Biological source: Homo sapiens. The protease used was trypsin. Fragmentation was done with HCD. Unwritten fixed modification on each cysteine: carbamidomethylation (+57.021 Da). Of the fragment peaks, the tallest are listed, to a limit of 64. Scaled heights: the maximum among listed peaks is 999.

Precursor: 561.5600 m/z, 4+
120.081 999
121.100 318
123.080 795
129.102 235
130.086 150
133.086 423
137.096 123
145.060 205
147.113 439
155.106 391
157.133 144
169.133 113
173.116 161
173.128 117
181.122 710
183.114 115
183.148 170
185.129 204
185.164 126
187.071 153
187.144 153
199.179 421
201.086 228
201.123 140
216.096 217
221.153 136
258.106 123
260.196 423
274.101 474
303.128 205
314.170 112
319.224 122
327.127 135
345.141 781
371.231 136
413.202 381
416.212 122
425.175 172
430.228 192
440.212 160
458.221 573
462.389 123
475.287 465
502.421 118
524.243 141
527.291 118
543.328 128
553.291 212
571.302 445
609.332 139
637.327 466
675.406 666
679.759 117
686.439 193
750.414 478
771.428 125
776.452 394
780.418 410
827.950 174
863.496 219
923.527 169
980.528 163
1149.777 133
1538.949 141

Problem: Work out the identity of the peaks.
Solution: y1 147.113 | y2 260.196 | y4 475.287 | y6 675.406 | y7 776.452 | y8 923.527 | y14²⁺ 780.418 | b2 145.060 | b3 274.101 | b4 345.141 | b5 458.221 | b6 571.302 | y1-H2O 129.102 | y1-NH3 130.086 | y3-NH3 371.231 | y14-H2O²⁺ 771.428 | y15-H2O²⁺ 827.950 | b4-H2O 327.127 | b5-H2O 440.212 | b6-H2O 553.291 | a5 430.228 | AL-CO internal 157.133 | LS-CO internal 173.128 | LS-H2O internal 183.114 | AL internal 185.129 | GE internal 187.071 | EA internal 201.086 | LS internal 201.123 | SQ internal 216.096 | GEA internal 258.106 | SSQ internal 303.128 | EAL internal 314.170 | LSSQ internal 416.212 | DTAH internal 425.175 | F immonium 120.081

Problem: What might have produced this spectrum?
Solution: SGEALLLDTAHVLFTLSSQIK, very high, 99%

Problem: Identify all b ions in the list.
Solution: b2, b3, b4, b5 and b6.

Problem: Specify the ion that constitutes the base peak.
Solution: The peak at m/z 120.081 is the ion F immonium, which here means the immonium ion of phenylalanine.

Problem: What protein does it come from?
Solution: tRNA (32-2'-O)-methyltransferase regulator THADA (THADA, Q6YHU6), residues 328 to 348.